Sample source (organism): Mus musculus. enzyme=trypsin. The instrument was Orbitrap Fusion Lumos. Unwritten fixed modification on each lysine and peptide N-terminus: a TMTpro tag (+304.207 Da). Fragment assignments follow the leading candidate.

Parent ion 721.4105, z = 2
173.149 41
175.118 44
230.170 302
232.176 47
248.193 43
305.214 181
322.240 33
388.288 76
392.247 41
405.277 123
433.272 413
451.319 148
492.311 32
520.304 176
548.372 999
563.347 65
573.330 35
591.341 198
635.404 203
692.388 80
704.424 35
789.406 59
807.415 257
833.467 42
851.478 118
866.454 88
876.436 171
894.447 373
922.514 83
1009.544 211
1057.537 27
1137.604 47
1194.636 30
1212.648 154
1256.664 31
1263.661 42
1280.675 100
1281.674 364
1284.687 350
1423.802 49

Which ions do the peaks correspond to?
{"451.319": "y1 +K", "548.372": "y2 +P", "635.404": "y3 +S", "851.478": "y5 +ES", "922.514": "y6 +A", "1009.544": "y7 +S", "433.272": "b1 +Q", "520.304": "b2 +S", "591.341": "b3 +A", "807.415": "b5 +ES", "894.447": "b6 +S", "704.424": "y4-H2O", "833.467": "y5-H2O", "573.330": "b3-H2O", "789.406": "b5-H2O", "876.436": "b6-H2O", "405.277": "a1", "492.311": "a2", "563.347": "a3", "866.454": "a6", "305.214": "tag ion"}

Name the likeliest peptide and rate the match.
1) QSAESSPK, confident, 99%

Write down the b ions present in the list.
b1, b2, b3, b5 and b6.

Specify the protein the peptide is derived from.
PDZ domain-containing protein 2 (Pdzd2, E9Q1M1), residues 2085 to 2092.

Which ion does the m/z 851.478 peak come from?
The ion y5 gives the peak at m/z 851.478; it corresponds to the last 5 residues (ESSPK), charge 1+.

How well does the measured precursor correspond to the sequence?
The calculated m/z is 721.4108, so the error is -0.4 ppm.